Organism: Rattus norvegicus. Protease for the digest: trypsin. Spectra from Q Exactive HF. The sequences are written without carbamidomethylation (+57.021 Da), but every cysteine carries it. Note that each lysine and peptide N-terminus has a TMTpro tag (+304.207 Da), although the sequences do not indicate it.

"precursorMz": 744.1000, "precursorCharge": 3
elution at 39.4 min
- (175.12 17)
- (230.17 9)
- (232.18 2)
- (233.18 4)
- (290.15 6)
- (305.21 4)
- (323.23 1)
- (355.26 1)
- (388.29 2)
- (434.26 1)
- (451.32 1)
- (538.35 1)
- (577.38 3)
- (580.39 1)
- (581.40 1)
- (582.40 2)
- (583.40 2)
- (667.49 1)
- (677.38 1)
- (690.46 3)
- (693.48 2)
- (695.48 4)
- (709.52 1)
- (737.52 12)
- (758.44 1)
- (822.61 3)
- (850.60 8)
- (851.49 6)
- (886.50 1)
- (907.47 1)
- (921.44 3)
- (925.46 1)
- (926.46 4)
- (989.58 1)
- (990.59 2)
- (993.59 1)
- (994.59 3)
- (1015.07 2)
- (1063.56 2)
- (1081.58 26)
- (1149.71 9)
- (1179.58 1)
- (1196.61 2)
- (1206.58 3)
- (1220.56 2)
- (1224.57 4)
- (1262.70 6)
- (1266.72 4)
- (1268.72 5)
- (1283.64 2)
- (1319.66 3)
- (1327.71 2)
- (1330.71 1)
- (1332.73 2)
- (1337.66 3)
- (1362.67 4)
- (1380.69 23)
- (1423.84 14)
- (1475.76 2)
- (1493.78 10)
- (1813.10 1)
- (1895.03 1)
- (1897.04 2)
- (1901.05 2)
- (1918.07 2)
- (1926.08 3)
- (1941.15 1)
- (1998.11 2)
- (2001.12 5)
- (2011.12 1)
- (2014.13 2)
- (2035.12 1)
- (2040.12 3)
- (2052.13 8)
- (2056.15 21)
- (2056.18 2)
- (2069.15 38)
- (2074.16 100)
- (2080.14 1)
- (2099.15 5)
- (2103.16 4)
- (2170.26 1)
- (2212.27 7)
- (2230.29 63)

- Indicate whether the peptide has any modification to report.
  No, none.

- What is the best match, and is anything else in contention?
  1) KLPSDTEKEDR [secure]

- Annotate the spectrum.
  175.12,y1
290.15,y2
851.49,y4
1081.58,y6
1196.61,y7
1283.64,y8
1380.69,y9
1493.78,y10
737.52,b1
850.60,b2
1149.71,b5
1941.15,b9
2056.18,b10
1179.58,y7-17
1362.67,y9-18
1475.76,y10-18
709.52,a1
822.61,a2
2230.29,p
677.38,int KED
305.21,intact tag